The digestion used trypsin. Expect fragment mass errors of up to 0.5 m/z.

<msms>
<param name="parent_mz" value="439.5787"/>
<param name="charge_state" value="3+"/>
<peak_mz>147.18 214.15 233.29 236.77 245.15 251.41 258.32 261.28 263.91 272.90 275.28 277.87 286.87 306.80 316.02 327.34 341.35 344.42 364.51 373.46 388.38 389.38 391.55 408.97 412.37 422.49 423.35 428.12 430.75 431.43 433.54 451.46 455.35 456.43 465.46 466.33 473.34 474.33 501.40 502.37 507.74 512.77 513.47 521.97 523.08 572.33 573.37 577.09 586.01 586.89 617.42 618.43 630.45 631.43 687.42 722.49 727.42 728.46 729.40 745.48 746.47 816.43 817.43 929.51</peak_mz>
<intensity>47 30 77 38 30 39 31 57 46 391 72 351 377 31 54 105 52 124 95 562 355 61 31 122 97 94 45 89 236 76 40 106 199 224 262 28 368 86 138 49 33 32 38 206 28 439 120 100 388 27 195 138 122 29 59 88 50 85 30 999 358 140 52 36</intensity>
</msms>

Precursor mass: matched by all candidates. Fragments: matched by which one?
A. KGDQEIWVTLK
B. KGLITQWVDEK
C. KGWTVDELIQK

C, that is, KGWTVDELIQK. Matched b and y ions stand at 2 for A, 6 for B and 22 for C.

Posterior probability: 0.99
Peak annotations: y1 at 147.18, y4++ at 251.41, y2 at 275.28, b5-H2O++ at 277.87, b5++ at 286.87, y5-H2O++ at 306.80, b6++ at 344.42, y6++ at 373.46, y3 at 388.38, y3 isotope at 389.38, b7++ at 408.97, b4-H2O at 455.35, b8++ at 465.46, b4 or y8++ at 473.34, y4 at 501.40, y4 isotope at 502.37, b9++ at 521.97, b5 at 572.33, b5 isotope at 573.37, b10-H2O++ at 577.09, b10++ at 586.01, y5 at 630.45, y5 isotope at 631.43, b6 at 687.42, y6-H2O at 727.42, y6-NH3 at 728.46, y6-NH3 isotope at 729.40, y6 at 745.48, y6 isotope at 746.47, b7 at 816.43, b7 isotope at 817.43, b8 at 929.51